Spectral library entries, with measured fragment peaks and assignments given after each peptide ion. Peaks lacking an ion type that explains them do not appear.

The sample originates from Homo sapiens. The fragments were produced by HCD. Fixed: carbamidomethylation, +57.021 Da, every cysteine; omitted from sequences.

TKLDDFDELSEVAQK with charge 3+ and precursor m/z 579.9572
  120.081;24 "Imm-F"
  129.102;33 "y1-H2O"
  130.086;10 "y1-NH3"
  147.113;15 "y1"
  200.103;6 "internal AQ"
  201.124;10 "internal LS"
  217.082;19 "internal SE"
  230.150;12 "b2"
  245.077;11 "internal DE"
  257.161;9 "y2-H2O"
  258.145;19 "y2-NH3"
  275.172;13 "y2"
  316.149;11 "internal SEV"
  344.144;8 "internal LDD"
  346.209;31 "y3"
  387.189;7 "internal SEVA"
  445.277;32 "y4"
  458.260;8 "b4"
  573.286;13 "b5"
  574.321;22 "y5"
  644.329;7 "y6-NH3"
  661.352;100 "y6"
  720.354;9 "b6"
  774.438;21 "y7"
  835.381;21 "b7"
  903.477;6 "y8"
  964.427;40 "b8"
Certainty: firm